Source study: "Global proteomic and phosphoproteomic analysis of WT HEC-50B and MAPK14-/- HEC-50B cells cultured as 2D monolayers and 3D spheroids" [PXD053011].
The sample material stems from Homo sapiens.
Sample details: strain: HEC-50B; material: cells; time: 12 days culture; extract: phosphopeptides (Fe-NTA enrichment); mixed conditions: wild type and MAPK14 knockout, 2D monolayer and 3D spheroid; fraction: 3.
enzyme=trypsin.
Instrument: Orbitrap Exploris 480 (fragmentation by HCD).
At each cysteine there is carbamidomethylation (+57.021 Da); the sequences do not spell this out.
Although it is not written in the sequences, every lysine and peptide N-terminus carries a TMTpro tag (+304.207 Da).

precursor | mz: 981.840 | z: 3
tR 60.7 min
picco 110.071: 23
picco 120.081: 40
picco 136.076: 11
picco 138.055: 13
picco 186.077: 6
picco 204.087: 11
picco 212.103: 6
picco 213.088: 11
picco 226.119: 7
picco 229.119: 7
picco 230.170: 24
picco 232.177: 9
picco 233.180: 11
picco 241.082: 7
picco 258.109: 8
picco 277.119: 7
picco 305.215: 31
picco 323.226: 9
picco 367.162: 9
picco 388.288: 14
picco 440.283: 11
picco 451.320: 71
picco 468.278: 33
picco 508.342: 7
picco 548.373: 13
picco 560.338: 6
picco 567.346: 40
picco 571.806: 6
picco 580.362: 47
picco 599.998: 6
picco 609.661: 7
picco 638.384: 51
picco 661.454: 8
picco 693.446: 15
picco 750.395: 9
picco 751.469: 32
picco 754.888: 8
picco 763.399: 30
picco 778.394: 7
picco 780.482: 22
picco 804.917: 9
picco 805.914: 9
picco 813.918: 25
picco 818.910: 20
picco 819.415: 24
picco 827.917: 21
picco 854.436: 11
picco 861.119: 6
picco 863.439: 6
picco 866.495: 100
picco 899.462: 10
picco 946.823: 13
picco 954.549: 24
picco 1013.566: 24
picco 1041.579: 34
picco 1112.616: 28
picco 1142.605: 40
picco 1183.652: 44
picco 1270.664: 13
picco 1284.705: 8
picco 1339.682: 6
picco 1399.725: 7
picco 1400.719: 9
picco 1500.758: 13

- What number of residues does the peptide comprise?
  Its length is 21 residues.

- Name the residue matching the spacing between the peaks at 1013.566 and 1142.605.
  For a gap of 129.039, the match is glutamate (E), with residue mass 129.043.

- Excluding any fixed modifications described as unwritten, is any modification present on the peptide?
  No reportable modification.

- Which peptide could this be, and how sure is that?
  YVALDFEQEMAMVASSSSLEK, probability 99%

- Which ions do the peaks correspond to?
  * 451.320 = y1
* 580.362 = y2
* 693.446 = y3
* 780.482 = y4
* 954.549 = y6
* 1041.579 = y7
* 1112.616 = y8
* 468.278 = b1
* 567.346 = b2
* 638.384 = b3
* 751.469 = b4
* 866.495 = b5
* 1013.566 = b6
* 1142.605 = b7
* 1270.664 = b8
* 440.283 = a1
* 229.119 = LD internal
* 258.109 = EQ internal
* 277.119 = FE internal
* 120.081 = imm. F
* 136.076 = imm. Y
* 305.215 = cleaved tag

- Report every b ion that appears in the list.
  b1, b2, b3, b4, b5, b6, b7 and b8.